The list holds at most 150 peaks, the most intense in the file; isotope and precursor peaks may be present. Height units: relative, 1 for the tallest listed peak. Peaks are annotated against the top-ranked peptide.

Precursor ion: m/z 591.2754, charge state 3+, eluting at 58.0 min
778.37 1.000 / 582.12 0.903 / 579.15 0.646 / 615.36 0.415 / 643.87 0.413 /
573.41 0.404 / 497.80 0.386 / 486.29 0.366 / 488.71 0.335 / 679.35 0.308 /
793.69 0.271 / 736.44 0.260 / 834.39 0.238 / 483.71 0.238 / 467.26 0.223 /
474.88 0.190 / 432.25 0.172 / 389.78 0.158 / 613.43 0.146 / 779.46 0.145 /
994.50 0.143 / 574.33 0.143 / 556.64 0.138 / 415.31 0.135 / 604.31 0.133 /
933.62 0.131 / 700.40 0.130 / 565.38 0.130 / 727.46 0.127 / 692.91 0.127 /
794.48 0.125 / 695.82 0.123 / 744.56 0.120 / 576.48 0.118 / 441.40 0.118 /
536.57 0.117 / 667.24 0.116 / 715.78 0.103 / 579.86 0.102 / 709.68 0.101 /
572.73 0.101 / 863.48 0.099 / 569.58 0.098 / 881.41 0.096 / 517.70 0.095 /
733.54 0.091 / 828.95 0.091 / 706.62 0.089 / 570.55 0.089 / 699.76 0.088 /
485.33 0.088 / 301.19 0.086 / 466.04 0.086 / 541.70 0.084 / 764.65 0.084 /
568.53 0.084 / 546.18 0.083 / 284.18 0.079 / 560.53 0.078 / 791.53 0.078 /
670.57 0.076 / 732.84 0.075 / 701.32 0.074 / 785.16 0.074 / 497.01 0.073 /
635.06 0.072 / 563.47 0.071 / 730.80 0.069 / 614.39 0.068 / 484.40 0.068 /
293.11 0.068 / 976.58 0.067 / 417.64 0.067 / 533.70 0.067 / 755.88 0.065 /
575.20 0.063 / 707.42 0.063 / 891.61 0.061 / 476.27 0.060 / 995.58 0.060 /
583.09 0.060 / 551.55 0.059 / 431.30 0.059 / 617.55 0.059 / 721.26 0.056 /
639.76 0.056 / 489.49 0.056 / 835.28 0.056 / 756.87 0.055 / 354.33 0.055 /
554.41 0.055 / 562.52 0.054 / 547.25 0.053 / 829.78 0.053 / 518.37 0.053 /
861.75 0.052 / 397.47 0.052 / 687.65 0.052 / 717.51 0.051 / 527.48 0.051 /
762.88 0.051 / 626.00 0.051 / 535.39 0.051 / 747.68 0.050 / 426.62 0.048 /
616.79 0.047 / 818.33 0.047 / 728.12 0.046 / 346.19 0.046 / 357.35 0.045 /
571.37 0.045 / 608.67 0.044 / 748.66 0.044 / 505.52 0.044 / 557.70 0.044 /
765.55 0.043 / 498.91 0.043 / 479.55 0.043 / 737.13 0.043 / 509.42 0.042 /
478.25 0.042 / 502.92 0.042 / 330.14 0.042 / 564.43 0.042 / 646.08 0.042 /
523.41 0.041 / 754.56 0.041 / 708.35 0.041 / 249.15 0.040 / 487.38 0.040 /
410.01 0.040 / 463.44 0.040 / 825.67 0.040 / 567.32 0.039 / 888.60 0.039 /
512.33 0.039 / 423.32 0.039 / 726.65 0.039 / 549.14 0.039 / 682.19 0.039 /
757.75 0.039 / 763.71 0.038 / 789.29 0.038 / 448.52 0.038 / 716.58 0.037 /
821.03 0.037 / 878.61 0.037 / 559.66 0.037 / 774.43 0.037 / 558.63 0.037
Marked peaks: 415.31 y3 +MVR[+10.0083], 486.29 y4 +A, 615.36 y5 +E, 778.37 y6 +Y, 736.44 y13^2, 301.19 b2 +YH, 881.41 b8, 441.40 b8^2, 994.50 b9 +I, 497.80 b9^2, 579.15 b10^2 +Y, 643.87 b11^2 +E, 679.35 b12^2 +A, 432.25 b8-H2O^2, 488.71 b9-H2O^2, 487.38 y4 13C, 779.46 y6 13C, 995.58 b9 13C
Plausible peptides: {"YHPHGDSSIYEAMVR[+10.0083]": "confident, 99%"}
Mods: a heavy SILAC label on R15; Molecular formula: C71[13C]6H112N18[15N]4O24S; Precursor mass error: +1.2 ppm; Cleavages seen: 6 of 14; Order not fixed by the main ion series: Y1-H2, P3-S8, M13-R15

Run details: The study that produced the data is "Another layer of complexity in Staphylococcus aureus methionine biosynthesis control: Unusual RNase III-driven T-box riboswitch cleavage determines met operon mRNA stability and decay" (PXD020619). Source species: Staphylococcus aureus subsp. aureus str. Newman. Enzyme: trypsin. The fragments were produced by CID. The fragment scans are low resolution (about ±0.5 m/z).